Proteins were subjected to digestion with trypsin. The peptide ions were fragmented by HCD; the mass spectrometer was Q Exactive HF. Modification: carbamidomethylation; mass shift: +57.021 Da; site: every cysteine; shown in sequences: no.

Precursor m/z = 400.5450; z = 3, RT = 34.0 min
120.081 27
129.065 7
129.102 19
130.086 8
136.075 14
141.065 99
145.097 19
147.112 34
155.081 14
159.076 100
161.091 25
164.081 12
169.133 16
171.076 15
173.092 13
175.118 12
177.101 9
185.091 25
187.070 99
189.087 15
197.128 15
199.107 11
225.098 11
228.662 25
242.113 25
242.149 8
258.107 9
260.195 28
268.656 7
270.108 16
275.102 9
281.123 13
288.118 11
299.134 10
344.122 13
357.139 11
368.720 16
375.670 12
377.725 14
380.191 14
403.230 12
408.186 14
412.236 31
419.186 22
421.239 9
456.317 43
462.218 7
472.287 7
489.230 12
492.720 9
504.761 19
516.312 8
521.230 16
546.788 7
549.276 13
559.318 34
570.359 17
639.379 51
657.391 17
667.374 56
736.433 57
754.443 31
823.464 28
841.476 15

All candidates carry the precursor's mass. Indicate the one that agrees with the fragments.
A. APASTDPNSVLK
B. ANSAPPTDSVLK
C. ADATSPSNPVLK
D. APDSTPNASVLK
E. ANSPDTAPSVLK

ADATSPSNPVLK, option C.

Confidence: almost certain, 99%
Labelled peaks:
147.112,y1
260.195,y2
456.317,y4
228.662,y4²⁺
570.359,y5
657.391,y6
754.443,y7
377.725,y7²⁺
841.476,y8
421.239,y8²⁺
187.070,b2
258.107,b3
129.102,y1-H2O
130.086,y1-NH3
639.379,y6-H2O
736.433,y7-H2O
368.720,y7-H2O²⁺
823.464,y8-H2O
412.236,y8-H2O²⁺
159.076,a2
145.097,int. AT-CO
155.081,int. AT-H2O
161.091,int. TS-CO
169.133,int. PV-CO
171.076,int. TS-H2O
173.092,int. AT
185.091,int. SP
189.087,int. TS
197.128,int. PV
270.108,int. DAT-H2O
281.123,int. PSN-H2O
288.118,int. DAT
299.134,int. PSN